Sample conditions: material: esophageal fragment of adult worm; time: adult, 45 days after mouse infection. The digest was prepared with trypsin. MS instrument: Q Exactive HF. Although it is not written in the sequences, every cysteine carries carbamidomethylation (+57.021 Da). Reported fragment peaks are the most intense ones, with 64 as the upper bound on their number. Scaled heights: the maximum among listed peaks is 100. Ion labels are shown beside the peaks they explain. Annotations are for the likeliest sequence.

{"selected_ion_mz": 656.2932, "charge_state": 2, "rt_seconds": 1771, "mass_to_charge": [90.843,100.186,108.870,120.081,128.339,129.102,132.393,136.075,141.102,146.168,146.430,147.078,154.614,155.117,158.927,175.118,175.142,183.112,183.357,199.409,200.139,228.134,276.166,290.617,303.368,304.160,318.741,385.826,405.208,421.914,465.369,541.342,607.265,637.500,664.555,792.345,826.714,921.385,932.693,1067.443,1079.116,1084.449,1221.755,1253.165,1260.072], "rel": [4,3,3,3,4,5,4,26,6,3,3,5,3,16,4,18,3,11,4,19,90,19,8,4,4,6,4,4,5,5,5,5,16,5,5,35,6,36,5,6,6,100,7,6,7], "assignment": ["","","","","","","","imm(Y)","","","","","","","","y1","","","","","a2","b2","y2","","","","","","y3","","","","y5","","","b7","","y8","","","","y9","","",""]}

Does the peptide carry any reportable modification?
The answer is no.

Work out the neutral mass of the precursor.
Neutral mass = 2 × (m/z − 1.00728) = 1310.572 Da.

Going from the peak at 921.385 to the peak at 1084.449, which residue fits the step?
The separation is 163.064, consistent with tyrosine (Y) at residue mass 163.063.

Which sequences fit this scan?
NIYENASDETR, probability 99%

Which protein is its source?
Putative chaperone binding protein (A0A3Q0KC80), residues 148 to 158.

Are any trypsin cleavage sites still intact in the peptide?
Missed sites: 0.

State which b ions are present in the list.
b2 and b7.

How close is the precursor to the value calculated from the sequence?
The expected m/z is 656.2942, making the error -1.5 ppm.